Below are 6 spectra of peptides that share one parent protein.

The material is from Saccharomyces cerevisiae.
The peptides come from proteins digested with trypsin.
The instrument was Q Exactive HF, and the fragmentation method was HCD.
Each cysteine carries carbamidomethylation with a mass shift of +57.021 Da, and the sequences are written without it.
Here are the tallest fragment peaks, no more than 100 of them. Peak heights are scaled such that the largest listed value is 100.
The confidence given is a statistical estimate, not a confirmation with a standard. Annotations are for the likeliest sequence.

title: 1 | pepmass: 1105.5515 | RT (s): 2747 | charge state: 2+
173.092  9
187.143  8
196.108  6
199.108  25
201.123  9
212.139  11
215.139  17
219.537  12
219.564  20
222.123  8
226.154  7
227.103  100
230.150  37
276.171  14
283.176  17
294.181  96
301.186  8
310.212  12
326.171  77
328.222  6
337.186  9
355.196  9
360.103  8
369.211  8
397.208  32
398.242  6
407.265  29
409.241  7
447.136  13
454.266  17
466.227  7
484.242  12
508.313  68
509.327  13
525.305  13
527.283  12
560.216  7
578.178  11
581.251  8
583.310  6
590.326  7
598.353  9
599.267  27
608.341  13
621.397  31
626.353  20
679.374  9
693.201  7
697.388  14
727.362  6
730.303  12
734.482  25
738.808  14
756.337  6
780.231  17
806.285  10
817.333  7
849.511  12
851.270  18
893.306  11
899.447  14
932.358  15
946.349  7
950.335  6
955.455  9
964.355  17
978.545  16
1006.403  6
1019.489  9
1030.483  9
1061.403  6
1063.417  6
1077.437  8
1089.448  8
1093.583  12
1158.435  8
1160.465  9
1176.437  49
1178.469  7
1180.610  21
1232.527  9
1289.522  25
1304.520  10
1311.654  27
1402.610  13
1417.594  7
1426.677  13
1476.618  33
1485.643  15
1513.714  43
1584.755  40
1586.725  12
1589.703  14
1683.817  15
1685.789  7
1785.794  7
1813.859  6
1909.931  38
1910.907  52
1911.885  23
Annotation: 294.181 y2; 407.265 y3; 508.313 y4; 621.397 y5; 734.482 y6; 849.511 y7; 978.545 y8; 1093.583 y9; 1180.610 y10; 1311.654 y11; 1426.677 y12; 1513.714 y13; 1584.755 y14; 1683.817 y15; 1909.931 y17; 955.455 y17++; 1019.489 y18++; 173.092 b2; 301.186 b3; 398.242 b4; 527.283 b5; 626.353 b6; 697.388 b7; 899.447 b9; 1030.483 b10; 1232.527 b12; 1476.618 b14; 738.808 b14++; 1589.703 b15; 276.171 y2-H2O; 283.176 b3-H2O; 608.341 b6-H2O; 679.374 b7-H2O; 730.303 b14-NH3++; 1785.794 b17-H2O; 598.353 a6; 187.143 int(IT-CO); 199.108 int(PE-CO); 212.139 int(TK-H2O); 215.139 int(IT); 226.154 int(KP); 227.103 int(PE); 230.150 int(TK); 310.212 int(IIT-H2O); 326.171 int(PEV); 328.222 int(IIT); 337.186 int(KPE-H2O); 355.196 int(KPE); 360.103 int(DED); 397.208 int(PEVA); 447.136 int(SDED); 454.266 int(KPEV); 484.242 int(PEVAS); 599.267 int(PEVASD)
Ranked matches:
1) ATKPEVASDMSDEDIITIFK, probability 99%

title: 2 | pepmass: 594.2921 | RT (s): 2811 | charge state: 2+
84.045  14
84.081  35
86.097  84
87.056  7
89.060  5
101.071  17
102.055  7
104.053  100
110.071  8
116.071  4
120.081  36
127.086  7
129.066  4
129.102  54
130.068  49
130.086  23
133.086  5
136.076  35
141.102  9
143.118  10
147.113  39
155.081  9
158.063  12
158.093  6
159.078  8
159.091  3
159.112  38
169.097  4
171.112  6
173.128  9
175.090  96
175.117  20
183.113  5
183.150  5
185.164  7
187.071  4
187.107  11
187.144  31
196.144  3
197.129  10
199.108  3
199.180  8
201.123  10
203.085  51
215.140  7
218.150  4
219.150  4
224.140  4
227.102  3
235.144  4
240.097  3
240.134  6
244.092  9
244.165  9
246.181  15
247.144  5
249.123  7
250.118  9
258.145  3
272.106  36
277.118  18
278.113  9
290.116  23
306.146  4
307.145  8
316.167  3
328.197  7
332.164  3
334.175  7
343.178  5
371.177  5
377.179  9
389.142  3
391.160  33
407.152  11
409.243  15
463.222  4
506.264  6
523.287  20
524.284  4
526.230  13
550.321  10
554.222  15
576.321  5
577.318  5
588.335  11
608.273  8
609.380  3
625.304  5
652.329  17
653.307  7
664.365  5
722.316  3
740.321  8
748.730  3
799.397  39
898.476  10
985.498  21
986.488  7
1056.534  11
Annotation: 147.113 y1; 246.181 y2; 409.243 y3; 523.287 y4; 652.329 y5; 799.397 y6; 985.498 y8; 1056.534 y9; 203.085 b2; 290.116 b3; 129.102 y1-H2O; 130.086 y1-NH3; 506.264 y4-NH3; 272.106 b3-H2O; 371.177 b4-H2O; 175.090 a2; 159.078 int(AS); 159.112 int(SV-CO); 169.097 int(SV-H2O); 187.107 int(SV); 219.150 int(VF-CO); 240.134 int(ASV-H2O); 244.092 int(EN); 247.144 int(VF); 249.123 int(FE-CO); 250.118 int(NY-CO); 258.145 int(ASV); 277.118 int(FE); 278.113 int(NY); 316.167 int(SVF-H2O); 334.175 int(SVF); 377.179 int(NYV); 391.160 int(FEN); 554.222 int(FENY); 84.045 imm(E-H2O); 84.081 imm(K-NH3); 87.056 imm(N); 102.055 imm(E); 104.053 imm(M); 120.081 imm(F); 136.076 imm(Y)
Ranked matches:
1) MASVFENYVK, probability 99%

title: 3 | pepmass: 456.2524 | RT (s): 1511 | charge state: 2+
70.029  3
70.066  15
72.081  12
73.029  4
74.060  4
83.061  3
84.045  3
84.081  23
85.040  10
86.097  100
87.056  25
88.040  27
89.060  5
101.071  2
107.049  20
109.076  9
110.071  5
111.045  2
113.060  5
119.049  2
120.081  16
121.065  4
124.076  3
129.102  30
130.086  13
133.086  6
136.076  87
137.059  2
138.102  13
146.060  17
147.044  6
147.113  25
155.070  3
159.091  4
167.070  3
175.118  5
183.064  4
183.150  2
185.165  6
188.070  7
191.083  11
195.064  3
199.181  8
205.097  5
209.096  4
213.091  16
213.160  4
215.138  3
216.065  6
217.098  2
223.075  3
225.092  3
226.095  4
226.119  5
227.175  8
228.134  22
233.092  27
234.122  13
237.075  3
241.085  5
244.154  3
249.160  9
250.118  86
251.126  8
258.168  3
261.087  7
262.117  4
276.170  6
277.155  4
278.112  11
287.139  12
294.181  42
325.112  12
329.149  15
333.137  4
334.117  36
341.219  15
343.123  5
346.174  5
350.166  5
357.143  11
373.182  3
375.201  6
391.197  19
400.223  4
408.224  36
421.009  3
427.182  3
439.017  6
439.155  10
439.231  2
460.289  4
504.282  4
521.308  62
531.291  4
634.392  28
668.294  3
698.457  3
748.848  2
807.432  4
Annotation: 147.113 y1; 294.181 y2; 408.224 y3; 521.308 y4; 634.392 y5; 278.112 b2; 391.197 b3; 504.282 b4; 129.102 y1-H2O; 130.086 y1-NH3; 276.170 y2-H2O; 277.155 y2-NH3; 261.087 b2-NH3; 87.056 a1; 250.118 a2; 199.181 int(IL-CO); 227.175 int(IL); 228.134 int(LN); 234.122 int(NF-CO); 262.117 int(NF); 341.219 int(ILN); 375.201 int(LNF); 84.081 imm(K-NH3); 86.097 imm(L/I); 120.081 imm(F); 136.076 imm(Y)
Ranked matches:
1) NYILNFK, probability 99%

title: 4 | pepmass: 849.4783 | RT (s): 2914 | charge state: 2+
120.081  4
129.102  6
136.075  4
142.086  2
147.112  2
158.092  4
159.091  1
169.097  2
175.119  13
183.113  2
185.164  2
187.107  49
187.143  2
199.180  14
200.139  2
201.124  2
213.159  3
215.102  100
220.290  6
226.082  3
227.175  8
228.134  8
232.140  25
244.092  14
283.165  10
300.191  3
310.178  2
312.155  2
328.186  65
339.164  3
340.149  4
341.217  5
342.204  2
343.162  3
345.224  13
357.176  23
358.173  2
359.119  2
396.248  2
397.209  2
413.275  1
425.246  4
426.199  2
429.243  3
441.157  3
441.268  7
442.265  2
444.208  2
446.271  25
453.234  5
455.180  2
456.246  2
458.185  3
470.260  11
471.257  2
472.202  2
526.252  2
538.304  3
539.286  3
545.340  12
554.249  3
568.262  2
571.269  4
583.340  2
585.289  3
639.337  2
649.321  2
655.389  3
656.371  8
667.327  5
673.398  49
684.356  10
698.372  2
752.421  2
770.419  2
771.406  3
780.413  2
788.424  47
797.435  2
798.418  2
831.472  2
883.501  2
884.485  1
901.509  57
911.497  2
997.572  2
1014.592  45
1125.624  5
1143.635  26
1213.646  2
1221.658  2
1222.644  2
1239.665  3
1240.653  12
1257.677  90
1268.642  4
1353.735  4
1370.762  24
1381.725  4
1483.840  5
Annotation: 175.119 y1; 232.140 y2; 345.224 y3; 446.271 y4; 545.340 y5; 673.398 y6; 788.424 y7; 901.509 y8; 1014.592 y9; 1143.635 y10; 1257.677 y11; 1370.762 y12; 1483.840 y13; 215.102 b2; 328.186 b3; 441.268 b4; 684.356 b6; 797.435 b7; 1353.735 b12; 158.092 y1-NH3; 429.243 y4-NH3; 655.389 y6-H2O; 656.371 y6-NH3; 770.419 y7-H2O; 883.501 y8-H2O; 884.485 y8-NH3; 997.572 y9-NH3; 1125.624 y10-H2O; 1239.665 y11-H2O; 1240.653 y11-NH3; 310.178 b3-H2O; 667.327 b6-NH3; 780.413 b7-NH3; 187.107 a2; 300.191 a3; 413.275 a4; 183.113 int(VT-H2O); 185.164 int(VL-CO); 199.180 int(LI-CO); 200.139 int(IN-CO); 201.124 int(VT); 213.159 int(VL); 226.082 int(NE-H2O); 227.175 int(LI); 228.134 int(IN); 244.092 int(NE); 339.164 int(INE-H2O); 341.217 int(LIN); 342.204 int(LLD); 343.162 int(DQV); 357.176 int(INE); 442.265 int(QVTL); 444.208 int(DQVT); 456.246 int(LDQV); 470.260 int(LINE)
Ranked matches:
1) DVLINELLDQVTLGR, probability 99%

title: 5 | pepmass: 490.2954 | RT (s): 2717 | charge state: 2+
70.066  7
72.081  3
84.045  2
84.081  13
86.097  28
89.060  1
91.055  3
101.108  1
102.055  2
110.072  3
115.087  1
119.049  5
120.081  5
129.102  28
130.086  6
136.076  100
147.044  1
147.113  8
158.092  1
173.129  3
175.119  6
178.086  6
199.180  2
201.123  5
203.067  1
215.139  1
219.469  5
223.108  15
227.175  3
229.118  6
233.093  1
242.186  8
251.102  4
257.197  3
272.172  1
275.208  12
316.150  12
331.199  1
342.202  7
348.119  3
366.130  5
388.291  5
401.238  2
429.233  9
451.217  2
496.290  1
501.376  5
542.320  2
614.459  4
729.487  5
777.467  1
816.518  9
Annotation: 147.113 y1; 275.208 y2; 388.291 y3; 501.376 y4; 614.459 y5; 729.487 y6; 816.518 y7; 251.102 b2; 366.130 b3; 129.102 y1-H2O; 130.086 y1-NH3; 257.197 y2-H2O; 233.093 b2-H2O; 348.119 b3-H2O; 223.108 a2; 199.180 int(IL-CO); 201.123 int(DI-CO); 203.067 int(SD); 227.175 int(IL); 229.118 int(DI); 242.186 int(LK); 316.150 int(SDI); 342.202 int(DIL); 429.233 int(SDIL); 84.081 imm(K-NH3); 86.097 imm(L/I); 101.108 imm(K); 136.076 imm(Y)
Ranked matches:
1) YSDILLKK, probability 99%

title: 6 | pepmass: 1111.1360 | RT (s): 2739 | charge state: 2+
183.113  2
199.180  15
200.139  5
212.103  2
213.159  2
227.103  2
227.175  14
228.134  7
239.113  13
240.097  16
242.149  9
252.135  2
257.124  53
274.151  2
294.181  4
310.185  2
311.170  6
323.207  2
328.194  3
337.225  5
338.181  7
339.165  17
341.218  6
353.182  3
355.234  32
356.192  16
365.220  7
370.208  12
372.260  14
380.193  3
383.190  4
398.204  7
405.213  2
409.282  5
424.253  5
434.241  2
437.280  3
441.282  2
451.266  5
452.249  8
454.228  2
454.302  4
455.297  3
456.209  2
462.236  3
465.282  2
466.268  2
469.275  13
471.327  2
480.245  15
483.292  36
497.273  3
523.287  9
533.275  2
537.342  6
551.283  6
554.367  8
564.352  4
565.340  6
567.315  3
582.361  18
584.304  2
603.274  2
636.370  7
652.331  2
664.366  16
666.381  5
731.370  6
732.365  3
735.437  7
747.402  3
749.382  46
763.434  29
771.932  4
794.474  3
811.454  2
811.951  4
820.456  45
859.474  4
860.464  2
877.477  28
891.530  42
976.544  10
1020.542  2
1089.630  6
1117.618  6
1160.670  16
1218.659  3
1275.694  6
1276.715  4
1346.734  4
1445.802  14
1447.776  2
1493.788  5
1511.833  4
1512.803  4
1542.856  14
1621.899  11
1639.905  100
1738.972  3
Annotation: 294.181 y2; 523.287 y4; 652.331 y5; 749.382 y6; 877.477 y7; 976.544 y8; 1089.630 y9; 1160.670 y10; 1275.694 y11; 1445.802 y13; 1542.856 y14; 771.932 y14++; 1639.905 y15; 820.456 y15++; 1738.972 y16; 227.175 b2; 355.234 b3; 483.292 b4; 582.361 b5; 405.213 y3-NH3; 731.370 y6-H2O; 859.474 y7-H2O; 1621.899 y15-H2O; 811.454 y15-H2O++; 811.951 y15-NH3++; 337.225 b3-H2O; 465.282 b4-H2O; 466.268 b4-NH3; 564.352 b5-H2O; 565.340 b5-NH3; 199.180 a2; 455.297 a4; 554.367 a5; 200.139 int(QV-CO); 213.159 int(LV); 227.103 int(PE); 228.134 int(QV); 242.149 int(IQ); 252.135 int(PPG); 257.124 int(QQ); 356.192 int(QQV); 365.220 int(PPGL); 370.208 int(IQQ); 383.190 int(PGLD); 454.228 int(PGLDA); 456.209 int(PETQ); 469.275 int(IQQV); 480.245 int(PPGLD); 551.283 int(PPGLDA); 567.315 int(PGLDAL); 603.274 int(PETQF)
Ranked matches:
1) LIQQVPPGLDALVKPETQFK, probability 99%

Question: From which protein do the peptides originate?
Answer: Cell division control protein 53 (CDC53, Q12018).

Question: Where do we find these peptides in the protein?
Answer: NYILNFK (96-102), DVLINELLDQVTLGR (171-185), MASVFENYVK (328-337), YSDILLKK (442-449), ATKPEVASDMSDEDIITIFK (450-469), LIQQVPPGLDALVKPETQFK (671-690).

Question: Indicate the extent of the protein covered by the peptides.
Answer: 10% coverage, from 80 of 815 residues.